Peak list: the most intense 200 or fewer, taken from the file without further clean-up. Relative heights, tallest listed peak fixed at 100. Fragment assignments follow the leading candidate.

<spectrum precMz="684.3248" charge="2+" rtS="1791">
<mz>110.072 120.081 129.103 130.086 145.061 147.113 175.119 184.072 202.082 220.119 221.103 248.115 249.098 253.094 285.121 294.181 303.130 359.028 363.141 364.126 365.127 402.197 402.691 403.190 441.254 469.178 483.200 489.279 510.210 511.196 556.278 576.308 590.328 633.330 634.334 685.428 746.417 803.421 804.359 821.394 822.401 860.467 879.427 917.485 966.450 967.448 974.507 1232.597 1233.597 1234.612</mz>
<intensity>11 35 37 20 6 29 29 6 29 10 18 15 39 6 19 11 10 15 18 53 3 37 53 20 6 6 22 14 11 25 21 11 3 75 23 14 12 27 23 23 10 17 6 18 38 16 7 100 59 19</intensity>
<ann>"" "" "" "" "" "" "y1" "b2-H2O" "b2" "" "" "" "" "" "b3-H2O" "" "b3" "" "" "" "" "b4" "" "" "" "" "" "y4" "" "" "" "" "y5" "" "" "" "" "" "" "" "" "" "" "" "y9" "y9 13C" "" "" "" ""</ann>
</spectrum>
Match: SNTVSSSDTNSLR, 99%
Mods: none | Error: +1.9 ppm | Bonds covered: 6 of 12 | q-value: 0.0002 | Measured neutral mass: 1366.635 Da | Residues whose order the peaks leave open: S1-N2, S5-D8, N10-L12

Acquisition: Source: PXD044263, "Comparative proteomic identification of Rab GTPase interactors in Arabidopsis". Organism of origin: Arabidopsis thaliana. Conditions of this sample: strain: Col-0; material: roots; treatment: naphthyl acetic acid; dose: 5 µM; time: 3 days after treatment (17 days growth); medium: 0.3x Murashige and Skoog, 1% sucrose, liquid; extract: anti-GFP co-immunoprecipitation of crosslinked microsomes. Proteins were cut into peptides with trypsin. Instrument of acquisition: Q Exactive.